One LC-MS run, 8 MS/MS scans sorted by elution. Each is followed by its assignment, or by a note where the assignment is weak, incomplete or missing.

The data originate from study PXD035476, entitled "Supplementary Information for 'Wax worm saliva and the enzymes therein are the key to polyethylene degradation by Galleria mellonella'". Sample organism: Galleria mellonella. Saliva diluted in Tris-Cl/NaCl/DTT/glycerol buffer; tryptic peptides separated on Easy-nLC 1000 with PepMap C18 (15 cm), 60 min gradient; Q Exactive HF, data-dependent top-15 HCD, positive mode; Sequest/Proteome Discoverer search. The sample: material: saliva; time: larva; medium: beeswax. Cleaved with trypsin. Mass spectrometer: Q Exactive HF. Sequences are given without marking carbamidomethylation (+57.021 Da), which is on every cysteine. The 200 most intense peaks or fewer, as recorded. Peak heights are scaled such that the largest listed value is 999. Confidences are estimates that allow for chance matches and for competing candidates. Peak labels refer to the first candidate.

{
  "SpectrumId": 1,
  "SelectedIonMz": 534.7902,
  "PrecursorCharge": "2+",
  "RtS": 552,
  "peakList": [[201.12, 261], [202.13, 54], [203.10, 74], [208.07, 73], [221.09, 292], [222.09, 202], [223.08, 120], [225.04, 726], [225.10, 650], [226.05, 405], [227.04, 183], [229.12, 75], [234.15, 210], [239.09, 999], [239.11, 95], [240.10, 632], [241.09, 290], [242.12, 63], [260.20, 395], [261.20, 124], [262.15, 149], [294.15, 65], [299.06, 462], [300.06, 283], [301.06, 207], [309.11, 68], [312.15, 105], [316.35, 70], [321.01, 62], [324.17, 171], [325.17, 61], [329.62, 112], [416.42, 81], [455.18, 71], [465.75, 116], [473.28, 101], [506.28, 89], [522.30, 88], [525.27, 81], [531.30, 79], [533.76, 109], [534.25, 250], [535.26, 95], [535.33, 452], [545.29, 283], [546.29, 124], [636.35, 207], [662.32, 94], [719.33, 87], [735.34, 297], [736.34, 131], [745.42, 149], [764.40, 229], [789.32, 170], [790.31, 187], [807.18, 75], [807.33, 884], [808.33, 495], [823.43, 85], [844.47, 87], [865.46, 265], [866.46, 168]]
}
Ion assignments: b2 at 225.10 | y5 at 545.29 | y2 at 234.15 | b3 at 324.17 | y7 at 745.42 | y5 13C at 546.29 | b5-H2O at 506.28 | y8 at 844.47 | b3 13C at 325.17
Interpretation: SHVSLPVDSK [favoured, 65%]
Measured neutral mass: 1067.566 Da
Probable second peptide in the scan: TTTGAYIANR, 2+, precursor 534.28. Ions: b2 at 203.10 | y4 at 473.28 | y5 at 636.35 | y7 at 764.40 | y8 at 865.46

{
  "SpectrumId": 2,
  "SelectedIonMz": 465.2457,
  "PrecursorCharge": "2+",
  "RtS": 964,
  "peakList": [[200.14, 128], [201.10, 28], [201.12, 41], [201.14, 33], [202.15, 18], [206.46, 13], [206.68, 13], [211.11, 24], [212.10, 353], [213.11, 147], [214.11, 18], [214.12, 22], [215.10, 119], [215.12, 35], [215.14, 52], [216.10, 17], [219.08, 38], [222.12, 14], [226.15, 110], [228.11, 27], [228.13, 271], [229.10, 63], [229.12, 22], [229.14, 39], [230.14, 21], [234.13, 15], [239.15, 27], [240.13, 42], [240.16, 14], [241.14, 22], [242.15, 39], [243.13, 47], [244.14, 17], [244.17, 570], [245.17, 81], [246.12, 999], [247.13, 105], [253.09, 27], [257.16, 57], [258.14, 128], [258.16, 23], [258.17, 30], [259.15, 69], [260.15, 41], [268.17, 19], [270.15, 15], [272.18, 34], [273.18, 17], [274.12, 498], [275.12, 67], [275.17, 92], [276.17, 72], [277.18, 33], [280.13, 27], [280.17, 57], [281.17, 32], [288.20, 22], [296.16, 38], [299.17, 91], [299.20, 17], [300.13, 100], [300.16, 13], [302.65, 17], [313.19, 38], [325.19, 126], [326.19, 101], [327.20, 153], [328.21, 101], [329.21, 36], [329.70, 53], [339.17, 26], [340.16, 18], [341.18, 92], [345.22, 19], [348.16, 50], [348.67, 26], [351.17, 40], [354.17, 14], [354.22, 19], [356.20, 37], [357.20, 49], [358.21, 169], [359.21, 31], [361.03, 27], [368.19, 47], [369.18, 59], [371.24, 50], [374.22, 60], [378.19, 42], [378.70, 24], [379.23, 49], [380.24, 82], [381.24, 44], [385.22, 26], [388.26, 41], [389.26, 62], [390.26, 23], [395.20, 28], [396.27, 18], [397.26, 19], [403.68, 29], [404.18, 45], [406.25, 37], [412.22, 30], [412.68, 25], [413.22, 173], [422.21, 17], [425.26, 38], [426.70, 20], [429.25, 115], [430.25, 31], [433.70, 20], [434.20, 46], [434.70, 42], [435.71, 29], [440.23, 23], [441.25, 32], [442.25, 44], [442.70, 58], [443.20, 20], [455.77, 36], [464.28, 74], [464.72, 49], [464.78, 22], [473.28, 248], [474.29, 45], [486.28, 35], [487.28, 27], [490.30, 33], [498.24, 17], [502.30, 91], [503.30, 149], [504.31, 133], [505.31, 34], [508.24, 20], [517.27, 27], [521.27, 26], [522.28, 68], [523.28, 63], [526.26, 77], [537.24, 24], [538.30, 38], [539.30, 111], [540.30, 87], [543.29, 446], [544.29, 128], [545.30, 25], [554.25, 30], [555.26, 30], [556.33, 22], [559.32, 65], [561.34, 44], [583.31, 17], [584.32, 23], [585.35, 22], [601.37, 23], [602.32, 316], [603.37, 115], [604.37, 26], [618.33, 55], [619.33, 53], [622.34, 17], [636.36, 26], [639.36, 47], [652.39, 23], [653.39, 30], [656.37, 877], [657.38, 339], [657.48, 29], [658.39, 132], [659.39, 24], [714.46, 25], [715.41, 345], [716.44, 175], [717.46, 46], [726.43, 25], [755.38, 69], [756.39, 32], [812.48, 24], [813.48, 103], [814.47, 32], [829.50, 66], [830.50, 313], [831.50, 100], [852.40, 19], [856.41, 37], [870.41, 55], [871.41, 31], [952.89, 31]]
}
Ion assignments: a2 at 246.12 | y6 at 656.37 | y2 at 244.17 | b2 at 274.12 | y5 at 543.29 | y6 13C at 657.38 | y7-NH3 2+ at 413.22 | y3 at 358.21 | y5 13C at 544.29 | y4 at 429.25 | y2-H2O at 226.15 | a2 13C at 247.13 | int. NAN at 300.13 | y3-NH3 at 341.18 | int. INA at 299.17 | y2 13C at 245.17 | y5-NH3 at 526.26 | b2 13C at 275.12 | y4 13C at 430.25 | y3 13C at 359.21 | y4-NH3 at 412.22 | b5-NH3 at 555.26 | y5 13C2 at 545.30
Interpretation: SWINANPK [probable, 90%]
Formula: C42H64N12O12 | Theoretical neutral mass: 928.4767 Da | Measured neutral mass: 928.477 Da | Residues the ladder does not order: S1-W2, P7-K8

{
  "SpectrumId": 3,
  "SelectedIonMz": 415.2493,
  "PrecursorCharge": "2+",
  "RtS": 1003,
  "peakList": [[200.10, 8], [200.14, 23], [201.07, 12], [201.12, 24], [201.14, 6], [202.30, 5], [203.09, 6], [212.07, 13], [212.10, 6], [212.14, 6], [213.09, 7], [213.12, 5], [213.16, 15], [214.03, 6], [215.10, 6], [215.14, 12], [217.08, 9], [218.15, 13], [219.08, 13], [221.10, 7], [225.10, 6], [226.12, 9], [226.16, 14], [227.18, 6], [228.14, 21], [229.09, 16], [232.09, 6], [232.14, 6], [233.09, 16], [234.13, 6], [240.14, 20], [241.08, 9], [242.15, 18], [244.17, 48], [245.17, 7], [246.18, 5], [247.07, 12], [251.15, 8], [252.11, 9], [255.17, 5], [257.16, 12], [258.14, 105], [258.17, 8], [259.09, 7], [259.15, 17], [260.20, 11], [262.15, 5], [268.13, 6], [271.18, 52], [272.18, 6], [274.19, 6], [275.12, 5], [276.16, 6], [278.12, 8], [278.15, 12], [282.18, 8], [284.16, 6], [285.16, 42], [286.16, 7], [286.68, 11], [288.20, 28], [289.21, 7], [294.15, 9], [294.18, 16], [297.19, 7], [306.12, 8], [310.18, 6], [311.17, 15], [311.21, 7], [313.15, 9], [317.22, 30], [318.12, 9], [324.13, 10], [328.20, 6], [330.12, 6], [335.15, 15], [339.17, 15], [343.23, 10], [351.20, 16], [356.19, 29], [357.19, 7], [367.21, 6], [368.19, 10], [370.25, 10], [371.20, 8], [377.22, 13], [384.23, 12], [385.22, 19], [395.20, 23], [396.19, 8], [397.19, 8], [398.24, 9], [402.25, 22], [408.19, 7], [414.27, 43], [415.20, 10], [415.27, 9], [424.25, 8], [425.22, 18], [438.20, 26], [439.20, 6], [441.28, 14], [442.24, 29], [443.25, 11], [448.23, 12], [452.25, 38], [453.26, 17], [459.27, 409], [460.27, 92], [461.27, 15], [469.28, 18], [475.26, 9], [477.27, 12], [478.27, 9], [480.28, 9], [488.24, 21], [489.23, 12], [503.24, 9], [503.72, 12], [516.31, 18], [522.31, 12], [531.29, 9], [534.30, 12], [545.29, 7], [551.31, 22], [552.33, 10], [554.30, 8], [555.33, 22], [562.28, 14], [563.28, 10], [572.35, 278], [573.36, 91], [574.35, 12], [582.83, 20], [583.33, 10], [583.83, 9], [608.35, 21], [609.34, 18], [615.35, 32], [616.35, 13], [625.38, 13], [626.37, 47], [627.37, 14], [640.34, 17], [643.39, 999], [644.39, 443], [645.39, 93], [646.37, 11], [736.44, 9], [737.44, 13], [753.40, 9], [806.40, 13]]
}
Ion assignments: y6 at 643.39 | y6 13C at 644.39 | y4 at 459.27 | y5 at 572.35 | b3 at 258.14 | y6 13C2 at 645.39 | y4 13C at 460.27 | y5 13C at 573.36 | y2-NH3 at 271.18 | y6-NH3 at 626.37 | int. LGN at 285.16 | int. ALGN at 356.19 | y4-NH3 at 442.24 | y2 at 288.20 | int. NL-CO at 200.14 | y5-NH3 at 555.33 | y3 at 402.25 | int. NL at 228.14 | b3-H2O at 240.14 | y3-NH3 at 385.22 | int. ALG at 242.15 | b3 13C at 259.15 | y4 13C2 at 461.27 | y6-NH3 13C at 627.37 | y5 13C2 at 574.35 | y5 2+ at 286.68 | y4-NH3 13C at 443.25 | int. LGNL at 398.24 | int. LGN 13C at 286.16 | y2 13C at 289.21 | int. NL-CO 13C at 201.14 | y2-NH3 13C at 272.18
Interpretation: SVALGNLR [probable, 95%]
Formula: C35H64N12O11 | Theoretical neutral mass: 828.4818 Da | Measured neutral mass: 828.484 Da | Residues the ladder does not order: S1-V2, L7-R8

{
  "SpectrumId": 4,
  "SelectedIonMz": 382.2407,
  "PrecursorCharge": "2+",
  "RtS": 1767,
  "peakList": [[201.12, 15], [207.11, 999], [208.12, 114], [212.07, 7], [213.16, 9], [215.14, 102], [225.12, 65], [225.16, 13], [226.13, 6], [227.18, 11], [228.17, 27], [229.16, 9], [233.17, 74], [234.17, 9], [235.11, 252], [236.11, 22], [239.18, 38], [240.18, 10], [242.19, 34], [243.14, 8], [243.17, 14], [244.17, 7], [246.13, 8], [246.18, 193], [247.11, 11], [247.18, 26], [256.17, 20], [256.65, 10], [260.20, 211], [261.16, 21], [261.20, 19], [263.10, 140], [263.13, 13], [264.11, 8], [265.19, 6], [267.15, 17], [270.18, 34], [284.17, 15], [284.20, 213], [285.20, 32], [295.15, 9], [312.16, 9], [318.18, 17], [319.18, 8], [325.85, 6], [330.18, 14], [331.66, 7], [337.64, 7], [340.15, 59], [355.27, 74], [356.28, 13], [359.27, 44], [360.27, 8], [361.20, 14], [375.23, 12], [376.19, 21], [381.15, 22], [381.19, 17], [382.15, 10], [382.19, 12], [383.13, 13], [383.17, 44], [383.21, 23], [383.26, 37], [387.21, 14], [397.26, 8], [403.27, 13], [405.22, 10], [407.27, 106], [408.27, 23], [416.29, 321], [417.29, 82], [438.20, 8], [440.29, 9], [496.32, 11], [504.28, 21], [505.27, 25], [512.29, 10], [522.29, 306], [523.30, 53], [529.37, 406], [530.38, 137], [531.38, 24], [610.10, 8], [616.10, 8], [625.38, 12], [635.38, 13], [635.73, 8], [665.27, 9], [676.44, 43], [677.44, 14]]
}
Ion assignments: a2 at 207.11 | y5 at 529.37 | y4 at 416.29 | b2 at 235.11 | int. IGL at 284.20 | y2 at 246.18 | y5 13C at 530.38 | a2 13C at 208.12 | y4 13C at 417.29 | int. FI-CO at 233.17 | y3 at 359.27 | y6 at 676.44 | int. IGLV at 383.26 | int. GLV at 270.18 | int. IGL 13C at 285.20 | y2-H2O at 228.17 | y2 13C at 247.18 | y5 13C2 at 531.38 | b2 13C at 236.11 | int. FI at 261.16 | int. FIG at 318.18 | b4-H2O at 387.21 | b3-H2O at 330.18 | y6 13C at 677.44 | b4 at 405.22 | int. LV at 213.16 | y2-NH3 at 229.16 | int. FI-CO 13C at 234.17 | y3 13C at 360.27 | int. FIG 13C at 319.18 | y5 2+ at 265.19
Interpretation: SFIGLVK [probable, 85%]
Formula: C37H62N8O9 | Theoretical neutral mass: 762.4640 Da | Measured neutral mass: 762.467 Da | Residues the ladder does not order: V6-K7

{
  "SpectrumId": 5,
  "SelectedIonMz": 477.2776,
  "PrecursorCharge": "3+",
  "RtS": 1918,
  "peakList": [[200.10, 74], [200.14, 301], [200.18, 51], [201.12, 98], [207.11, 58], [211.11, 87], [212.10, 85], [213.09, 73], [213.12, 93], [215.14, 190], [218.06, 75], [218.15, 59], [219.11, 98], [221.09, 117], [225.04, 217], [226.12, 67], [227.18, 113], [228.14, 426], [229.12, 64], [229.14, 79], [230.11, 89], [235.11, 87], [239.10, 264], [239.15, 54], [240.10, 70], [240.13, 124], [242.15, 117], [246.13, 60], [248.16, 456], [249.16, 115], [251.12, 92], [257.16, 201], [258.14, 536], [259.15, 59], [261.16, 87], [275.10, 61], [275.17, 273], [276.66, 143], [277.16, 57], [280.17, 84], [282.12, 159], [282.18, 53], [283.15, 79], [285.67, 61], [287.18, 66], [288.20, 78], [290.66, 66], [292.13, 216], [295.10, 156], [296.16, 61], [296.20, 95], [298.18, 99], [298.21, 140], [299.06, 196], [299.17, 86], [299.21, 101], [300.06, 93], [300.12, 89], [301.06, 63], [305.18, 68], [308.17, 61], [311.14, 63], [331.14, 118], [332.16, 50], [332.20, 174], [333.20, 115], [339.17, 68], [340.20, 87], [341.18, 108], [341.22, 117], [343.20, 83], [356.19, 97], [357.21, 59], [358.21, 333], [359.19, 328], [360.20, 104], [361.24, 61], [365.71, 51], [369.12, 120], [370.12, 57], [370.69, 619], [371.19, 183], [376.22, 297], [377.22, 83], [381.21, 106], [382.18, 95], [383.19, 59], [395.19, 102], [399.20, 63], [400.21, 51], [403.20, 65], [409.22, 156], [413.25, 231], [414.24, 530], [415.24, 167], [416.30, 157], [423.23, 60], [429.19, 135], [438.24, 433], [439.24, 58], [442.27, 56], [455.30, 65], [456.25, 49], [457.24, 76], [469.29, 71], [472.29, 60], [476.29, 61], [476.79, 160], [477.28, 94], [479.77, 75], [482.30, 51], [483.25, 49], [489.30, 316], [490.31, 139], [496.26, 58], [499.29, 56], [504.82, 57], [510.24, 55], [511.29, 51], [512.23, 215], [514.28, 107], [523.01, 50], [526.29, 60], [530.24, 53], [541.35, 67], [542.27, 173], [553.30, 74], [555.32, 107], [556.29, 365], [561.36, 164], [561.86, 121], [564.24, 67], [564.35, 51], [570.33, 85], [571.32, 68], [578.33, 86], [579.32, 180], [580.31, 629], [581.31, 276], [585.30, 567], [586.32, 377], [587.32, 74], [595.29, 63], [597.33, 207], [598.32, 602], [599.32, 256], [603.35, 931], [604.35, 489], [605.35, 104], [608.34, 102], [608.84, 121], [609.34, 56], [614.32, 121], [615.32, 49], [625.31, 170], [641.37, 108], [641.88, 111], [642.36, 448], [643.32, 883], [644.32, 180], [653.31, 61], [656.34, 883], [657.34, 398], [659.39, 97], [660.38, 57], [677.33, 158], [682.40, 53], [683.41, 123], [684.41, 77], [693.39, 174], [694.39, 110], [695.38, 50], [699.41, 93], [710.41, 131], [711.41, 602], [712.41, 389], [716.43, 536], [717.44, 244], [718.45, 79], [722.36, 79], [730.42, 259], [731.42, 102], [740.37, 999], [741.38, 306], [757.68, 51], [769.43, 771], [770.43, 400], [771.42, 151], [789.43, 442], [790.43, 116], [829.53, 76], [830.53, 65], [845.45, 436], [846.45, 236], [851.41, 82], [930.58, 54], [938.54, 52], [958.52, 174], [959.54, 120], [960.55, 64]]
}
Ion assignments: b12 2+ at 642.36 | y7 at 845.45 | b4 at 359.19 | y3-NH3 2+ at 200.14 | y6 at 730.42 | y7 13C at 846.45 | y4-H2O 2+ at 257.16 | b2 at 215.14 | y8 at 958.52 | y3 at 416.30 | b8 at 771.42 | y11 2+ 13C at 608.84 | y5-H2O at 641.37 | b4-H2O at 341.18 | b4 13C at 360.20 | y11 2+ at 608.34 | y6 13C at 731.42 | y5 at 659.39 | y8 2+ at 479.77 | y7 2+ at 423.23 | y11 2+ 13C2 at 609.34 | y6 2+ at 365.71
Interpretation: TISGLLDAQDLRK [favoured, 80%]
Measured neutral mass: 1428.811 Da
Probable second peptide in the scan: LTPSFFSR, 2+, precursor 477.76. Ions: y3 at 409.22 | y4 at 556.29 | y5 at 643.32 | y6 at 740.37

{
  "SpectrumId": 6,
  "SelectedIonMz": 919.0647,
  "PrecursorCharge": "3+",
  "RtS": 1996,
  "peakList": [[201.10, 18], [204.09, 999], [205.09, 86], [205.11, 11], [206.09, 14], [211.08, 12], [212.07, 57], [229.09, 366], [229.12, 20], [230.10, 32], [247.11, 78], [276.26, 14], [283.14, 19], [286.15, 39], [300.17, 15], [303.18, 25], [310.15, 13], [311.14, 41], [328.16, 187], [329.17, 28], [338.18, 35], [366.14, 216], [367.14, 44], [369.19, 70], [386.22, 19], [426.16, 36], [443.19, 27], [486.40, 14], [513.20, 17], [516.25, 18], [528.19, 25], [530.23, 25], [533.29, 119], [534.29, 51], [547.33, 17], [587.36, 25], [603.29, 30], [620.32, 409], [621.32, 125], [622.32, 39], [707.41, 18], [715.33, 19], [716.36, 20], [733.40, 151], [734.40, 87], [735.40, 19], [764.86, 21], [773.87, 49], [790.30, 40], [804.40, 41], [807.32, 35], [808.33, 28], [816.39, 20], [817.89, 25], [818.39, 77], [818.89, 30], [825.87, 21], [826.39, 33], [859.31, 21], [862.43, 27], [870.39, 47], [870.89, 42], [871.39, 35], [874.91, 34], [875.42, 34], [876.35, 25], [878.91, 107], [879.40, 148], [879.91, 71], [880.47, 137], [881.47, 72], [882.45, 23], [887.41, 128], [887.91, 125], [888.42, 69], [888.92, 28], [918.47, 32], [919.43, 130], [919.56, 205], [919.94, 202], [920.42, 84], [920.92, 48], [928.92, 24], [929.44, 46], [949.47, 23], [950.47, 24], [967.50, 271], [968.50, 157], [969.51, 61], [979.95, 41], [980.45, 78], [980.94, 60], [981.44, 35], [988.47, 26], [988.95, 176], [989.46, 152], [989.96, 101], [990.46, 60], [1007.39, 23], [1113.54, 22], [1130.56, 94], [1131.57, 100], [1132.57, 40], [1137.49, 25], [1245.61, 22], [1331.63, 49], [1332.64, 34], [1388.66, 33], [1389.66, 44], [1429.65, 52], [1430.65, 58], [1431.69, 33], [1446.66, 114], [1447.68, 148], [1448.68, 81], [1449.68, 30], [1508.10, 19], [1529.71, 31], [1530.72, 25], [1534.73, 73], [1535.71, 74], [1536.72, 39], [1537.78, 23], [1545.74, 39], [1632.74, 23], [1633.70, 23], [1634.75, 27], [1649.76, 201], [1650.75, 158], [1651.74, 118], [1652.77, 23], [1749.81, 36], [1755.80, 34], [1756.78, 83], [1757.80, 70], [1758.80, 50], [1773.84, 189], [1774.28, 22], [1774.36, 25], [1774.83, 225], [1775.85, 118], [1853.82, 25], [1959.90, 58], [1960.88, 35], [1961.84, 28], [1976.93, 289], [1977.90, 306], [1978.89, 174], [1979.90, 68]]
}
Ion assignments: no ion series assigned
Interpretation: not identified
Measured neutral mass: 2754.172 Da

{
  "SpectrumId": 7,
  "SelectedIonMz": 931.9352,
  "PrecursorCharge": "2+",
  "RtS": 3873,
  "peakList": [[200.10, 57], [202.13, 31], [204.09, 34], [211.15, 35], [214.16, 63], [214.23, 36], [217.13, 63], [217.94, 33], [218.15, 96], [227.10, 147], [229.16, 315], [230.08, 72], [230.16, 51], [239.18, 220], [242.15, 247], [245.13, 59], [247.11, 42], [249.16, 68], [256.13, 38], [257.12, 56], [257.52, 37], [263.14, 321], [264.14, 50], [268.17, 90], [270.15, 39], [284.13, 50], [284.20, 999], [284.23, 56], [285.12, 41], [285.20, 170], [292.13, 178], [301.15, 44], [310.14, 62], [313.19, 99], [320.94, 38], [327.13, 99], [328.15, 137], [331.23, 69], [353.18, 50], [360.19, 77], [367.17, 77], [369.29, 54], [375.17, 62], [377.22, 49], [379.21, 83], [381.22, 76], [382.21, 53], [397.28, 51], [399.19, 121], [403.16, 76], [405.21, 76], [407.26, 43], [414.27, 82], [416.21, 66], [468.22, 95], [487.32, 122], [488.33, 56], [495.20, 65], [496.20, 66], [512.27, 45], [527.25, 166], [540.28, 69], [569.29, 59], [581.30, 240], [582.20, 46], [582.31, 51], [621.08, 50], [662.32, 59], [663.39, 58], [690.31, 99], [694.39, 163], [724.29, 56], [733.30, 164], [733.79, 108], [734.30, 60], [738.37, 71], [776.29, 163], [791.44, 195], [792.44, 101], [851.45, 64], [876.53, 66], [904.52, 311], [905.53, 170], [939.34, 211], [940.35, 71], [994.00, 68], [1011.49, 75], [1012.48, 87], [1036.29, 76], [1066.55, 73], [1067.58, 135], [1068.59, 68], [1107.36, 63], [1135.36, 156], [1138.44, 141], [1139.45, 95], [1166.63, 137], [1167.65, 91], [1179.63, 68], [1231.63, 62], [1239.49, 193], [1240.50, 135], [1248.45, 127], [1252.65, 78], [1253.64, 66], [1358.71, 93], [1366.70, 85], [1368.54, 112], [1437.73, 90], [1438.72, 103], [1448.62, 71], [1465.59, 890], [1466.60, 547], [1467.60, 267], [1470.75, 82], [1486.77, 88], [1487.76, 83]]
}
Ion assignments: no ion series assigned
Interpretation: unassigned
Measured neutral mass: 1861.856 Da

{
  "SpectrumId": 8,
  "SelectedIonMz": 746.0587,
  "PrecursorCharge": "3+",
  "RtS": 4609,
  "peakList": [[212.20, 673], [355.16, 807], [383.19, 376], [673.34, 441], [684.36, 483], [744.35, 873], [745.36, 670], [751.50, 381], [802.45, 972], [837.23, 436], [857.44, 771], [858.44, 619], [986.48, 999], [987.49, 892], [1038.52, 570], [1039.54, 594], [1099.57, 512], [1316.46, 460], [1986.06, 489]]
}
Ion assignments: y8 at 986.48 | y8 13C at 987.49 | y6 at 744.35 | int. PAAD at 355.16 | y7 at 857.44 | y6 13C at 745.36 | y7 13C at 858.44 | b12 at 1038.52 | y9 at 1099.57 | b8 at 684.36 | b4-NH3 at 383.19
Interpretation: ISAQVGGAPAADVLELASYFEK [probable, 90%]
Formula: C101H158N24O33 | Theoretical neutral mass: 2235.1423 Da | Measured neutral mass: 2235.154 Da | Residues the ladder does not order: I1-A8, P9-D12, A17-K22